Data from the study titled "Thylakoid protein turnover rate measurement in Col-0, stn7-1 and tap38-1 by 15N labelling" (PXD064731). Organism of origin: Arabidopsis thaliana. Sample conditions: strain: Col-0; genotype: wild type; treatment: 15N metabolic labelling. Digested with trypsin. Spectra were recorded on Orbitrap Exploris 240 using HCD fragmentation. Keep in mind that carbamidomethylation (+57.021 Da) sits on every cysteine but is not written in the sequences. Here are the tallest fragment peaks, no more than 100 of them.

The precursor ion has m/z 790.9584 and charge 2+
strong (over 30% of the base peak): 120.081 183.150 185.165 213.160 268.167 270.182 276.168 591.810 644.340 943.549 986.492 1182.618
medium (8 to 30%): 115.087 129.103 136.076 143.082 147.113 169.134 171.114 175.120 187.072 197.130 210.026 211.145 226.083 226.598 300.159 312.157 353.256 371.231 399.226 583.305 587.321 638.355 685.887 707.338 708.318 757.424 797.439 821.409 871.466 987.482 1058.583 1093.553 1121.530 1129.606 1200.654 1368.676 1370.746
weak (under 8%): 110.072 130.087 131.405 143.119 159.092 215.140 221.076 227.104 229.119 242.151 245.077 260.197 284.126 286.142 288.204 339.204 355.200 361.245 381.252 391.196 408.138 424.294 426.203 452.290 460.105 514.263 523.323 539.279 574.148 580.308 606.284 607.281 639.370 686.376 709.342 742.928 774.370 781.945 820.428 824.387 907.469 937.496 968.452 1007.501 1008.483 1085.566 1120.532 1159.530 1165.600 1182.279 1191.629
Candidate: PLGLAADPEKLDTLK, 0.99
PTMs: none
Formula: C71H121N17O23
Calculated monoisotopic mass: 1579.8821 Da
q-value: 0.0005
Fragment matches:
  129.103 y1-H2O
  130.087 y1-NH3
  147.113 y1
  183.150 a2
  211.145 b2
  242.151 internal GLA
  260.197 y2
  268.167 b3
  284.126 internal ADP
  353.256 a4
  355.200 internal PEK
  361.245 y3
  371.231 internal EKL
  381.252 b4
  424.294 a5
  452.290 b5
  523.323 b6
  638.355 b7
  685.887 y13++
  781.945 precursor-H2O++
  943.549 y8
  1058.583 y9
  1129.606 y10
  1200.654 y11
  1370.746 y13